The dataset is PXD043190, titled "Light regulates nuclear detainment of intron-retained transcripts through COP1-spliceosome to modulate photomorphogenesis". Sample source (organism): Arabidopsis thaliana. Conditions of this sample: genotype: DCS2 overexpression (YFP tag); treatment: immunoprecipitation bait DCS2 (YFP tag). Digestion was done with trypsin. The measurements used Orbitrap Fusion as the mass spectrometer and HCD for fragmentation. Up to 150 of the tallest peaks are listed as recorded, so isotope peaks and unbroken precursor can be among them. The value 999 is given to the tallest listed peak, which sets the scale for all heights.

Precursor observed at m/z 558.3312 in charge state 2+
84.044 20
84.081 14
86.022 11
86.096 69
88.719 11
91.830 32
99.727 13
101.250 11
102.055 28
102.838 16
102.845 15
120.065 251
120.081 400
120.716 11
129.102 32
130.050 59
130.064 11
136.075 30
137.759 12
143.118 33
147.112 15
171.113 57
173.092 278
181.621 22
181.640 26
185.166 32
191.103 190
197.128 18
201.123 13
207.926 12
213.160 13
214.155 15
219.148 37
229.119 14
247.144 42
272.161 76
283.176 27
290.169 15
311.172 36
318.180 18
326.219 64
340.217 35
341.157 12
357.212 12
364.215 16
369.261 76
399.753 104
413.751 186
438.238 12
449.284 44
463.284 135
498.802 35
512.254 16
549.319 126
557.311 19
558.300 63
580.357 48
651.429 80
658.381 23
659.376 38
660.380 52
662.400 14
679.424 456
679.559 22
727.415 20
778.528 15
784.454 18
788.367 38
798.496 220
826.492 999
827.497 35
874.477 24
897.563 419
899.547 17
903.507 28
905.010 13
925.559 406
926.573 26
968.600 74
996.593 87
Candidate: VLRPGGVFVAT (very high, 99%)
Mods: none
Precursor error: -1.8 ppm
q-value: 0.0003
Neutral mass: 1114.648 Da
Labelled peaks: 86.096 [imm(L/I)]; 102.055 [y1-H2O]; 120.065 [y1]; 120.081 [imm(F)]; 143.118 [int. VA-CO]; 171.113 [int. VA]; 173.092 [y2-H2O]; 185.166 [a2]; 191.103 [y2]; 213.160 [b2]; 219.148 [int. VF-CO]; 247.144 [int. VF]; 272.161 [y3-H2O]; 290.169 [y3]; 311.172 [int. PGGV]; 318.180 [int. FVA]; 340.217 [b7++]; 369.261 [b3]; 413.751 [b8++]; 449.284 [b4-NH3]; 463.284 [b9++]; 498.802 [b10++]; 549.319 [prec-H2O++]; 557.311 [int. PGGVFV]; 580.357 [b6]; 651.429 [a7]; 662.400 [b7-NH3]; 679.424 [b7]; 798.496 [a8]; 826.492 [b8]; 827.497 [b8 13C]; 897.563 [a9]; 903.507 [y9]; 925.559 [b9]; 968.600 [a10]; 996.593 [b10]